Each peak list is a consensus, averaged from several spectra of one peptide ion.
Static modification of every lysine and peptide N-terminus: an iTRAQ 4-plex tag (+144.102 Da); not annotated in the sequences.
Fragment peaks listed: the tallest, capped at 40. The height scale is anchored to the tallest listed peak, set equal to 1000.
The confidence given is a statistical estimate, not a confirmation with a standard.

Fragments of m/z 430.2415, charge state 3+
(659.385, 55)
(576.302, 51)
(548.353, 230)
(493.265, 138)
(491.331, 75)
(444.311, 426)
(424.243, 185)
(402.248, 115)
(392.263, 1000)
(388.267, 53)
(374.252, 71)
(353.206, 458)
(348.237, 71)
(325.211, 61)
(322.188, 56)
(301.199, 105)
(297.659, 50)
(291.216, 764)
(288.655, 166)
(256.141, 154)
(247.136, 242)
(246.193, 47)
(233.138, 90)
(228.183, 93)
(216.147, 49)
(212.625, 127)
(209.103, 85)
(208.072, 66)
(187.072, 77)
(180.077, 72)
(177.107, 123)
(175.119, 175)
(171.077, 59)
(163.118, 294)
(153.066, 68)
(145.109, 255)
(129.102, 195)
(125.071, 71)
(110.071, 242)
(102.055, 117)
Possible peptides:
  AHASTEGVTK | 0.99
Calculated mass: 1287.7026 Da | Bonds covered: 8 of 9
Matched peaks: 291.22 -> y(1), 392.26 -> y(2), 491.33 -> y(3), 548.35 -> y(4), 216.15 -> b(1), 353.21 -> b(2), 177.11 -> b(2)(2+), 424.24 -> b(3), 212.63 -> b(3)(2+), 256.14 -> b(4)(2+), 374.25 -> y(2)-H2O, 659.39 -> y(5)-H2O, 493.27 -> b(4)-H2O, 247.14 -> b(4)-H2O(2+), 297.66 -> b(5)-H2O(2+), 325.21 -> a(2), 187.07 -> int EG, 209.10 -> int HA, 102.06 -> immonium E, 110.07 -> immonium H, 145.11 -> cleaved tag

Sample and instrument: The biological material was derived from Arabidopsis thaliana. The data were collected using HCD fragmentation.